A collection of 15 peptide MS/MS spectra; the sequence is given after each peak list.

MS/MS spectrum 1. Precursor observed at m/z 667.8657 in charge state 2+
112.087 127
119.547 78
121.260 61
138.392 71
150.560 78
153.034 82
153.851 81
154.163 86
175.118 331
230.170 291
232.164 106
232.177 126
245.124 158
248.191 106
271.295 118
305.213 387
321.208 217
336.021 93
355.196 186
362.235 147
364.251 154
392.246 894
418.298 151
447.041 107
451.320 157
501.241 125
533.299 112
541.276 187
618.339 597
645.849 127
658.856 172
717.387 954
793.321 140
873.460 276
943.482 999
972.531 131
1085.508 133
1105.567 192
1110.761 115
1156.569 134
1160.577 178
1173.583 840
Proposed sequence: [TMTpro]-SPEPSAVTSR, probability 0.99
Modified residues: a TMTpro tag on the N-terminus; Mass error: +0.5 ppm; Matched intensity: 56%; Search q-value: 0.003; Organism: Mus musculus
Peaks accounted for:
112.087 imm(R-NH3)
175.118 y1
245.124 y2-NH3
305.213 intact tag
355.196 PSAV internal
364.251 a1
392.246 b1
533.299 y5
618.339 b3
658.856 p-H2O^2
717.387 y7
873.460 b6
943.482 y9
972.531 b7

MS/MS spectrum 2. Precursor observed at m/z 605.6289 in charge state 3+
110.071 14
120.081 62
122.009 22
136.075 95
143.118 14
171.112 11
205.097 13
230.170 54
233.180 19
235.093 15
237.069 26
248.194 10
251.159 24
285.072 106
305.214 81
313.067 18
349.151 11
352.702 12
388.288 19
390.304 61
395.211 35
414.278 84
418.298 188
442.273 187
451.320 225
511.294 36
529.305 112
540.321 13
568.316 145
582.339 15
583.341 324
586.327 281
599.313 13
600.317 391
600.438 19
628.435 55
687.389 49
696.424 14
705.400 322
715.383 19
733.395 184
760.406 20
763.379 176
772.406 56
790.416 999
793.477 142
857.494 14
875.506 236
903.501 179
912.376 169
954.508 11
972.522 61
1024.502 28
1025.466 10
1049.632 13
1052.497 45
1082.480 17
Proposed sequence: [+304.2071]-HSGFGLC[+45.9877]YC[+45.9877]K[+304.2071], probability 0.90
Organism: Mus musculus
Peaks accounted for:
110.071 imm(H)
120.081 imm(F)
136.075 imm(Y)
143.118 GL-CO internal
171.112 GL internal
205.097 GF internal
285.072 C[+45.9877]Y-CO internal
305.214 intact tag
313.067 C[+45.9877]Y internal
349.151 SGFG internal
414.278 a1
442.273 b1
451.320 y1
511.294 b2-H2O
529.305 b2
568.316 b3-H2O
586.327 b3
600.317 y2
705.400 a4
715.383 b4-H2O
733.395 b4
763.379 y3
772.406 b5-H2O
790.416 b5
875.506 a6
903.501 b6
912.376 y4
1024.502 a7
1025.466 y5
1052.497 b7
1082.480 y6

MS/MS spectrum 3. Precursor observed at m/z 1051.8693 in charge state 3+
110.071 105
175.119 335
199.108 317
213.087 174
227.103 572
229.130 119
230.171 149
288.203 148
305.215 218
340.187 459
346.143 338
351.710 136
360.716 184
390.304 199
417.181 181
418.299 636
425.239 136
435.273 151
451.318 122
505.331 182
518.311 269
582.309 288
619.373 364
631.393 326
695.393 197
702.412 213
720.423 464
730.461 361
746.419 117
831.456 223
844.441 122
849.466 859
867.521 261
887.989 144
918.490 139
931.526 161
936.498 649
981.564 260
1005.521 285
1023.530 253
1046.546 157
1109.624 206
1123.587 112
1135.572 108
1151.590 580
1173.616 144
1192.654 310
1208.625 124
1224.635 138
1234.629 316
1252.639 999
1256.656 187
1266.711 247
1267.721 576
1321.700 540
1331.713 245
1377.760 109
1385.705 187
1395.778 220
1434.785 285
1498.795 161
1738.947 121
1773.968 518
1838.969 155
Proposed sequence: [TMTpro]-ISNTESSQTPELIEM[Oxidation]QNHVIM[Oxidation]FLR, probability 0.99
Modified residues: a TMTpro tag on the N-terminus, oxidation on M15 and oxidation on M21; Mass error: +1.7 ppm; Matched intensity: 68%; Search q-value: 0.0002; Organism: Mus musculus
Peaks accounted for:
110.071 imm(H)
175.119 y1
199.108 TP internal
227.103 PE internal
288.203 y2
305.215 intact tag
340.187 PEL internal
390.304 a1
418.299 b1
435.273 y3
505.331 b2
518.311 y4-CH4SO
582.309 y4
619.373 b3
631.393 y5-CH4SO
695.393 y5
702.412 b4-H2O
720.423 b4
730.461 y6-CH4SO
831.456 b5-H2O
849.466 b5
867.521 y7-CH4SO
918.490 b6-H2O
931.526 y7
936.498 b6
981.564 y8-CH4SO
1005.521 b7-H2O
1023.530 b7
1109.624 y9-CH4SO
1123.587 a8
1151.590 b8
1173.616 y9
1224.635 a9
1234.629 b9-H2O
1252.639 b9
1256.656 y10-CH4SO
1385.705 y11-CH4SO
1498.795 y12-CH4SO

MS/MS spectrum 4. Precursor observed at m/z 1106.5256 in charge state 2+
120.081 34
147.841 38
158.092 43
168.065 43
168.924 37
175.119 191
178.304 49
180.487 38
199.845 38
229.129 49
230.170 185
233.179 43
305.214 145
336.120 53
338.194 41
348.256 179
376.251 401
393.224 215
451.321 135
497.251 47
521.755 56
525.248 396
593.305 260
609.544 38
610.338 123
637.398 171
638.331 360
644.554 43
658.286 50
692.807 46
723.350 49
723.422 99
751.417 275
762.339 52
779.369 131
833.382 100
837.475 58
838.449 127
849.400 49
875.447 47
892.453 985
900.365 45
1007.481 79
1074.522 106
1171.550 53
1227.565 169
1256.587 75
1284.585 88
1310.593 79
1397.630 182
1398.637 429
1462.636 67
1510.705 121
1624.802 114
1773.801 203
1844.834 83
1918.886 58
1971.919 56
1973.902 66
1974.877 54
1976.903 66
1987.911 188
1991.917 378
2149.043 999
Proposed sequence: [+304.2071]-AC[+45.9877]LISM[+15.9949]GYDLGEAEFAR, probability 0.90
Organism: Mus musculus
Peaks accounted for:
120.081 imm(F)
158.092 y1-NH3
175.119 y1
229.129 y2-NH3
305.214 intact tag
336.120 GYD internal
348.256 a1
376.251 b1
393.224 y3
497.251 a2
525.248 b2
593.305 y5
610.338 a3
638.331 b3
723.422 a4
751.417 b4
762.339 y7-NH3
779.369 y7
838.449 b5
892.453 y8
1007.481 y9
1074.522 p-CH4SO^2
1227.565 y11
1310.593 y12-CH4SO
1397.630 y13-CH4SO

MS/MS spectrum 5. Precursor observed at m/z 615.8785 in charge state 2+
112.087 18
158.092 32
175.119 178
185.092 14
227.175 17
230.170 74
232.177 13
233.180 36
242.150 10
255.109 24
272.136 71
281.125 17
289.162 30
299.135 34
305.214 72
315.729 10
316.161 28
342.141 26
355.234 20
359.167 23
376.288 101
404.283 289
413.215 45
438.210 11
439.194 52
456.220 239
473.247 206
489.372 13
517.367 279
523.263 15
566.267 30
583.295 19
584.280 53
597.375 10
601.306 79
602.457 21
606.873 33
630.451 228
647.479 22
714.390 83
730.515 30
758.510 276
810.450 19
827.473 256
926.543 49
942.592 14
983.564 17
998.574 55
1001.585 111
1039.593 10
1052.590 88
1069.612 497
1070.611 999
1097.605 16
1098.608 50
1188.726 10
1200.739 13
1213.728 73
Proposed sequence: [TMTpro]-VLIQPSNR, probability 0.99
Modified residues: a TMTpro tag on the N-terminus; Mass error: +0.6 ppm; Matched intensity: 54%; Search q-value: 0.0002; Organism: Mus musculus
Peaks accounted for:
112.087 imm(R-NH3)
158.092 y1-NH3
175.119 y1
185.092 PS internal
227.175 LI internal
242.150 IQ internal
272.136 y2-NH3
281.125 PSN-H2O internal
289.162 y2
299.135 PSN internal
305.214 intact tag
355.234 LIQ internal
359.167 y3-NH3
376.288 a1
404.283 b1
456.220 y4-NH3
473.247 y4
489.372 a2
517.367 b2
583.295 y5-H2O
584.280 y5-NH3
601.306 y5
602.457 a3
606.873 p-H2O^2
630.451 b3
714.390 y6
730.515 a4
758.510 b4
810.450 y7-NH3
827.473 y7
942.592 b6

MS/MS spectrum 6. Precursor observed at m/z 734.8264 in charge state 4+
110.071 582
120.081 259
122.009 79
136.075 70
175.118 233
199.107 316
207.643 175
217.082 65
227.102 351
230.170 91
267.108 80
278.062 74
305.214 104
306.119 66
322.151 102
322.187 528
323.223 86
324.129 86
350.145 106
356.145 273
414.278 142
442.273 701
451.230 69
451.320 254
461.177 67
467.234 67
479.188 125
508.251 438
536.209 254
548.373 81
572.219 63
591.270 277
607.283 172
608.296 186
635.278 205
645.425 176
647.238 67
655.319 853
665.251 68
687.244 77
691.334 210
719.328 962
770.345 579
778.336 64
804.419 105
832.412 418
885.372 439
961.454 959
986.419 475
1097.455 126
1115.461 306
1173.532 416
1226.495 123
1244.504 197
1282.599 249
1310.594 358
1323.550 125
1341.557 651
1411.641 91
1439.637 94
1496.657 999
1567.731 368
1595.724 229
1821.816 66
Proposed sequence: [+304.2071]-HC[+45.9877]QLEPDHEGVPEETDDFGEFR, probability 0.90
Organism: Mus musculus
Peaks accounted for:
110.071 imm(H)
120.081 imm(F)
175.118 y1
199.107 EP-CO internal
217.082 TD internal
227.102 EP internal
267.108 HE internal
278.062 C[+45.9877]Q internal
305.214 intact tag
306.119 HEG-H2O internal
322.187 y2
324.129 HEG internal
350.145 PDH internal
356.145 PEE internal
414.278 a1
442.273 b1
451.230 y3
479.188 EPDH internal
508.251 y4
536.209 PDHEG internal
572.219 PEETD internal
591.270 b2
635.278 PDHEGV internal
655.319 y5
687.244 PEETDD internal
691.334 a3
719.328 b3
770.345 y6
804.419 a4
832.412 b4
885.372 y7
961.454 b5
986.419 y8
1097.455 y9-H2O
1115.461 y9
1173.532 b7
1226.495 y10-H2O
1244.504 y10
1282.599 a8
1310.594 b8
1323.550 y11-H2O
1341.557 y11
1411.641 a9
1439.637 b9
1496.657 b10
1567.731 a11
1595.724 b11
1821.816 b13

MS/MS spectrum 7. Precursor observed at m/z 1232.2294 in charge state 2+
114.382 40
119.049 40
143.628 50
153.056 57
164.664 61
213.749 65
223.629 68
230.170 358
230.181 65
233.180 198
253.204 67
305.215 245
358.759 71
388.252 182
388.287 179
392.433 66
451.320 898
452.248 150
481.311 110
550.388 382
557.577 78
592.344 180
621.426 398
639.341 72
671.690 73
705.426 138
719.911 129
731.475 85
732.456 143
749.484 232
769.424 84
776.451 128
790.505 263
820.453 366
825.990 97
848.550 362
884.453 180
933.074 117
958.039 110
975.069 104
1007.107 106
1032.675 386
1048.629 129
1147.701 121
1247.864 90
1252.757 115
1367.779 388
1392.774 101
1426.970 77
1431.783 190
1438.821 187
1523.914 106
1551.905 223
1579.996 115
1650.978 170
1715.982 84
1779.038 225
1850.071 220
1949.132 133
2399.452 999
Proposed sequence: [TMTpro]-M[Oxidation]FGIDK[TMTpro]DAIVQAVK[TMTpro], probability 0.99
Modified residues: a TMTpro tag on the N-terminus, oxidation on M1, a TMTpro tag on K6 and a TMTpro tag on K14; Mass error: +2.2 ppm; Matched intensity: 63%; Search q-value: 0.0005; Organism: Mus musculus
Peaks accounted for:
305.215 intact tag
451.320 y1
452.248 b1
550.388 y2
592.344 b3-CH4SO
621.426 y3
705.426 b4-CH4SO
731.475 y4-H2O
732.456 y4-NH3
749.484 y4
769.424 b4
776.451 IDK[TMTpro]D internal
790.505 y9^2
820.453 b5-CH4SO
848.550 y5
884.453 b5
933.074 y12^2
1032.675 y7
1147.701 y8
1252.757 b6-CH4SO
1367.779 b7-CH4SO
1431.783 b7
1438.821 b8-CH4SO
1551.905 b9-CH4SO
1579.996 y9
1650.978 b10-CH4SO
1779.038 b11-CH4SO
1850.071 b12-CH4SO
1949.132 b13-CH4SO

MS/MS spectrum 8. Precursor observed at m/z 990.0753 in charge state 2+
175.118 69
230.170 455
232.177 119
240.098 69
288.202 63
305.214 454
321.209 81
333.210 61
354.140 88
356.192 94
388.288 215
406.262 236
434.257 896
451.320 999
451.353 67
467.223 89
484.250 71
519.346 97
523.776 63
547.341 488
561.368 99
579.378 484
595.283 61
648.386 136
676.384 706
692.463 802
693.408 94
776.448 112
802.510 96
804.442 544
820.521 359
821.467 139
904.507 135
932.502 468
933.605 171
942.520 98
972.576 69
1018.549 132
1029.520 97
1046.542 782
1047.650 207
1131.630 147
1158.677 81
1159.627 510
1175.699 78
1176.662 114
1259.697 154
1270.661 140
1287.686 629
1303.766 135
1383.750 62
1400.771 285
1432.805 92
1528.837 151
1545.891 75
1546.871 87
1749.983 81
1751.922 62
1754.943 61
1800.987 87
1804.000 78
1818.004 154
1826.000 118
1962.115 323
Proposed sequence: [TMTpro]-ELEQQNLQLQK[TMTpro], probability 0.99
Modified residues: a TMTpro tag on the N-terminus and a TMTpro tag on K11; Mass error: +0.8 ppm; Matched intensity: 79%; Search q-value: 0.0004; Organism: Mus musculus
Peaks accounted for:
305.214 intact tag
356.192 QNL internal
406.262 a1
434.257 b1
451.320 y1
484.250 QQNL internal
519.346 a2
547.341 b2
561.368 y2-H2O
579.378 y2
648.386 a3
676.384 b3
692.463 y3
776.448 a4
802.510 y4-H2O
804.442 b4
820.521 y4
904.507 a5
932.502 b5
933.605 y5
1018.549 a6
1029.520 b6-NH3
1046.542 b6
1047.650 y6
1131.630 a7
1158.677 y7-NH3
1159.627 b7
1175.699 y7
1259.697 a8
1270.661 b8-NH3
1287.686 b8
1303.766 y8
1383.750 b9-NH3
1400.771 b9
1432.805 y9
1528.837 b10
1545.891 y10

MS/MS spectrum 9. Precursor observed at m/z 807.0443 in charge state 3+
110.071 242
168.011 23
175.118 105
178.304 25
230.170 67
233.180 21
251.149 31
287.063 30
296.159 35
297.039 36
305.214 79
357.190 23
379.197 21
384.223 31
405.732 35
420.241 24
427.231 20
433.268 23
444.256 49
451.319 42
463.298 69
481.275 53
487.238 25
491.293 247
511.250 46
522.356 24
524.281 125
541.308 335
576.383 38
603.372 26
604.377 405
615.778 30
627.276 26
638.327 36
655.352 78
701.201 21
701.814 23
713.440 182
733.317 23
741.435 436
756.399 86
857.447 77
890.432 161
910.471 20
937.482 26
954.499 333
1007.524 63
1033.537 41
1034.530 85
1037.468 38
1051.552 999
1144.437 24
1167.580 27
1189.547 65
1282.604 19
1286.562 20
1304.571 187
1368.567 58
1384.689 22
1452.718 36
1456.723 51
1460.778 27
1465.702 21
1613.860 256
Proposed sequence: [+304.2071]-WLHC[+45.9877]M[+15.9949]TDDPPTTNPPTAR, probability 0.90
Organism: Mus musculus
Peaks accounted for:
110.071 imm(H)
175.118 y1
251.149 LH internal
287.063 HC[+45.9877] internal
296.159 PPT internal
297.039 C[+45.9877]M[+15.9949] internal
305.214 intact tag
427.231 y4-NH3
444.256 y4
463.298 a1
491.293 b1
511.250 PPTTN internal
524.281 y5-NH3
541.308 y5
576.383 a2
604.377 b2
627.276 b7^2
638.327 y6-NH3
655.352 y6
713.440 a3
733.317 b9^2
741.435 b3
756.399 y7
857.447 y8
890.432 b4
954.499 y9
1033.537 y10-H2O
1034.530 y10-NH3
1037.468 b5
1051.552 y10
1189.547 b7-CH4SO
1304.571 b8-CH4SO
1368.567 b8

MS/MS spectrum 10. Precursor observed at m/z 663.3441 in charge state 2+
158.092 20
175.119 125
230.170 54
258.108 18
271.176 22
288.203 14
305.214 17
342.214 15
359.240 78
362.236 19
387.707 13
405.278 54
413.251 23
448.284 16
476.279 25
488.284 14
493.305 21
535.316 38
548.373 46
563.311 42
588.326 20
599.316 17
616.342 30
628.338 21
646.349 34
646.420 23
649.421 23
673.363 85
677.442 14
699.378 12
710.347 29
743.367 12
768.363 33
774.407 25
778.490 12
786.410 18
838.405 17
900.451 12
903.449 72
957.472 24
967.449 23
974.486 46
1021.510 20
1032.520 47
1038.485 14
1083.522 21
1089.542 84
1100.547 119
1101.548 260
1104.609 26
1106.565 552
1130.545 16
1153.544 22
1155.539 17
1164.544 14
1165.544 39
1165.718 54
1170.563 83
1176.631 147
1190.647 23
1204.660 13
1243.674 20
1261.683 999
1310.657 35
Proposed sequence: [TMTpro]-GNSM[Oxidation]QEALR, probability 0.90
Modified residues: a TMTpro tag on the N-terminus and oxidation on M4; Mass error: +0.5 ppm; Matched intensity: 20%; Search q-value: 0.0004; Organism: Mus musculus
Peaks accounted for:
158.092 y1-NH3
175.119 y1
271.176 y2-NH3
288.203 y2
305.214 intact tag
342.214 y3-NH3
359.240 y3
362.236 b1
448.284 a2
476.279 b2
488.284 y4
535.316 a3
563.311 b3
599.316 y5-NH3
616.342 y5
646.349 b4-CH4SO
699.378 y6-CH4SO
710.347 b4
774.407 b5-CH4SO
786.410 y7-CH4SO
838.405 b5
900.451 y8-CH4SO
903.449 b6-CH4SO
967.449 b6
974.486 b7-CH4SO
1038.485 b7

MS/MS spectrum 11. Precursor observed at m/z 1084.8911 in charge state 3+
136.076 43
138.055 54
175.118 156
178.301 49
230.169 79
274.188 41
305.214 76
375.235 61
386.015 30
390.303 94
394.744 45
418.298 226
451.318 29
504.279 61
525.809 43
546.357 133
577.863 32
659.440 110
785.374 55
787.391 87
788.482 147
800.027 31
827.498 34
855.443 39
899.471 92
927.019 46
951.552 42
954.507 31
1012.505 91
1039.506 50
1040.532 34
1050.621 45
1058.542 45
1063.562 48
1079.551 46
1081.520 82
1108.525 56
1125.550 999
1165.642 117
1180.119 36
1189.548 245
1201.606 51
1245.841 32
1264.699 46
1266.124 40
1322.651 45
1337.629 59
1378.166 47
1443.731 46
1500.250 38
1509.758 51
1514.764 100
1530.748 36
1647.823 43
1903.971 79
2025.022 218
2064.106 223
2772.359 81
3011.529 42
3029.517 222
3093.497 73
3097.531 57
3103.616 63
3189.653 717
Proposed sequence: [TMTpro]-LQLEYVDVVFANRPDPNTPM[Oxidation]EETVR, probability 0.99
Modified residues: a TMTpro tag on the N-terminus and oxidation on M20; Mass error: +1.8 ppm; Matched intensity: 48%; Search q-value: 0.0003; Organism: Mus musculus
Peaks accounted for:
136.076 imm(Y)
175.118 y1
274.188 y2
305.214 intact tag
375.235 y3
390.303 a1
418.298 b1
504.279 y4
546.357 b2
659.440 b3
788.482 b4
951.552 b5
1050.621 b6
1063.562 p-CH4SO^3
1125.550 y10-CH4SO
1165.642 b7
1180.119 b18-NH3^2
1189.548 y10
1264.699 b8
1337.629 y12-CH4SO
2064.106 b15

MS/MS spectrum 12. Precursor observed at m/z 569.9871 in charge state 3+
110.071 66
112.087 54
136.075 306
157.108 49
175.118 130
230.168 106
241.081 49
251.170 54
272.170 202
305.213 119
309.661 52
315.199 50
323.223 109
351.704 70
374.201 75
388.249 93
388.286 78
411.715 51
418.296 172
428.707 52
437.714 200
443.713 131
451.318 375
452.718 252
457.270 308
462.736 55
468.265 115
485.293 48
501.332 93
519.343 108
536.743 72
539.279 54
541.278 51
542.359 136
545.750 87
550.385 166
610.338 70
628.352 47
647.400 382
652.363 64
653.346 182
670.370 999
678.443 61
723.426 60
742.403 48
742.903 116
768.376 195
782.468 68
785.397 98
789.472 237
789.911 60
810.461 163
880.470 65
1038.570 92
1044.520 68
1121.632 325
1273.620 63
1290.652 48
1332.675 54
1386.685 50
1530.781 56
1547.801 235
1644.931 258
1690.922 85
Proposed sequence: [TMTpro]-LTQYIDGQGRPR, probability 0.99
Modified residues: a TMTpro tag on the N-terminus; Mass error: +0.4 ppm; Matched intensity: 45%; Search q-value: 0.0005
Peaks accounted for:
112.087 imm(R-NH3)
136.075 imm(Y)
157.108 y1-H2O
175.118 y1
272.170 y2
305.213 intact tag
418.296 b1
468.265 y4-NH3
485.293 y4
501.332 b2-H2O
519.343 b2
647.400 b3
653.346 y6-NH3
670.370 y6
768.376 y7-NH3
782.468 a4
785.397 y7
810.461 b4
880.470 y8-H2O
1038.570 b6
1044.520 y9-NH3
1273.620 y11-NH3
1290.652 y11

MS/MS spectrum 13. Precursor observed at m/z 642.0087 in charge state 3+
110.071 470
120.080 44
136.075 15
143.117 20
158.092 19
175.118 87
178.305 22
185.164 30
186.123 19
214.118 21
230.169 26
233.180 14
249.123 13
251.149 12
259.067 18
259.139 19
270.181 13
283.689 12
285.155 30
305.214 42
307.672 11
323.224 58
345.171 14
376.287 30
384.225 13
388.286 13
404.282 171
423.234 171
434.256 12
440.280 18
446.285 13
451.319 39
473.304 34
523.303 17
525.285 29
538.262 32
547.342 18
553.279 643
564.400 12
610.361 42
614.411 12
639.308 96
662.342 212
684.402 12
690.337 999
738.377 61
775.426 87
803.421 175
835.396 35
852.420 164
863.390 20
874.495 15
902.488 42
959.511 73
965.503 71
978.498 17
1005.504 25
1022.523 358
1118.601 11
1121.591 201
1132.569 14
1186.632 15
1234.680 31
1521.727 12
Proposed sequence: [+304.2071]-VC[+45.9877]HLVGINVTDFTR, probability 0.90
Organism: Mus musculus
Peaks accounted for:
110.071 imm(H)
120.080 imm(F)
158.092 y1-NH3
175.118 y1
186.123 NV-CO internal
214.118 NV internal
249.123 FT internal
251.149 HL internal
259.139 y2-NH3
270.181 LVG internal
285.155 GIN internal
305.214 intact tag
376.287 a1
384.225 VGIN internal
404.282 b1
423.234 y3
525.285 a2
538.262 y4
553.279 b2
639.308 y5
662.342 a3
690.337 b3
738.377 y6
775.426 a4
803.421 b4
835.396 y7-NH3
852.420 y7
874.495 a5
902.488 b5
959.511 b6
965.503 y8
1005.504 y9-NH3
1022.523 y9
1121.591 y10
1186.632 b8
1234.680 y11

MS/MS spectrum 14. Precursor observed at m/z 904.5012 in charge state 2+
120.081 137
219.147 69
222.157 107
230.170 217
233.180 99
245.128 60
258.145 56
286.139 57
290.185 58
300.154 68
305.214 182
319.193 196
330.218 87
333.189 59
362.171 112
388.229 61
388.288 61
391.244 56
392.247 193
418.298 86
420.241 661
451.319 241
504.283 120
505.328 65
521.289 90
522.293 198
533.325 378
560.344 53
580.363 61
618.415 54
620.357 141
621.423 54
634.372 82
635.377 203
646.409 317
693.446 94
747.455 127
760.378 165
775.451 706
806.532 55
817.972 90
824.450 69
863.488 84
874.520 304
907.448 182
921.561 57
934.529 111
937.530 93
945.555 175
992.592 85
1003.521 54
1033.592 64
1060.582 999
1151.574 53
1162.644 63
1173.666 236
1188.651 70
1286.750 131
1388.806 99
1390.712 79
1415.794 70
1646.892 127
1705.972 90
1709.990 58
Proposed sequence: [+304.2071]-LSDFGLC[+45.9877]TGLK[+304.2071], probability 0.90
Peaks accounted for:
120.081 imm(F)
305.214 intact tag
418.298 b1
451.319 y1
505.328 b2
521.289 y7^2
620.357 b3
621.423 y3
824.450 b5
937.530 b6
1188.651 y8
1390.712 y10

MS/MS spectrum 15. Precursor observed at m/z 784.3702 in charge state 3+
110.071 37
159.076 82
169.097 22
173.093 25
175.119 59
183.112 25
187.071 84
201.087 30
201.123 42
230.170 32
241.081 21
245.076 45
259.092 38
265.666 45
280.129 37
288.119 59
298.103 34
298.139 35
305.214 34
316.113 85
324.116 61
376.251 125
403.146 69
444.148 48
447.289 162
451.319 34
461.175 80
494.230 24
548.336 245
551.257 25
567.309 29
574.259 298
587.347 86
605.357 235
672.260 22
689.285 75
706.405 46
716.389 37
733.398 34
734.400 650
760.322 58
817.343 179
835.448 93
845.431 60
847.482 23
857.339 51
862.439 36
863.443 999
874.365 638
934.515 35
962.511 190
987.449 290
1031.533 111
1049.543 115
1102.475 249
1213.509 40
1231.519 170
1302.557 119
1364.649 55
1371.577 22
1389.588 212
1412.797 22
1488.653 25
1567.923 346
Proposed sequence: [+304.2071]-AATGEEVSAEDLGGADLHC[+45.9877]R, probability 0.90
Organism: Mus musculus
Peaks accounted for:
110.071 imm(H)
159.076 TG internal
173.093 AT internal
175.119 y1
187.071 GE internal
201.087 AE internal
241.081 EE-H2O internal
245.076 ED internal
259.092 EE internal
288.119 TGE internal
298.103 GEE-H2O internal
305.214 intact tag
316.113 GEE internal
324.116 y2
376.251 b1
403.146 SAED internal
444.148 y3-NH3
447.289 b2
461.175 y3
494.230 y9^2
548.336 b3
574.259 y4
587.347 b4-H2O
605.357 b4
672.260 y5-NH3
689.285 y5
706.405 a5
716.389 b5-H2O
734.400 b5
760.322 y6
817.343 y7
835.448 a6
845.431 b6-H2O
857.339 y8-NH3
863.443 b6
874.365 y8
934.515 a7
962.511 b7
987.449 y9
1031.533 b8-H2O
1049.543 b8
1102.475 y10
1213.509 y11-H2O
1231.519 y11
1302.557 y12
1364.649 b11
1371.577 y13-H2O
1389.588 y13
1488.653 y14

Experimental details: Source species: Mus musculus. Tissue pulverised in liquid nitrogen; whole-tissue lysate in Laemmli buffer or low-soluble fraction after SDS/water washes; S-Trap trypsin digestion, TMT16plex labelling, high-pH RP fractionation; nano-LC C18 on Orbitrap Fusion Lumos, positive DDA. Protease: trypsin. Spectra were acquired on Orbitrap Fusion Lumos.